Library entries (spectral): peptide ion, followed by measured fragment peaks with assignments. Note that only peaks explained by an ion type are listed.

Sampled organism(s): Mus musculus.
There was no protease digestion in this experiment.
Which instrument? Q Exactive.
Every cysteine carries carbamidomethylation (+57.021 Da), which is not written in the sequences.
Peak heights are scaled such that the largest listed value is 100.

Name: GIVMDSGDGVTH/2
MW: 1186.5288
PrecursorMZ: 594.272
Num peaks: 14
104.05 42 Imm-M
110.07 45 Imm-H
143.12 100 a2
156.08 49 y1
171.11 91 b2
239.11 18 y2-H2O
257.12 62 y2
270.18 66 b3
413.21 34 y4
585.26 21 y6
672.29 53 y7
787.32 87 y8
918.36 71 y9
1017.43 19 y10
Estimated probability: 99%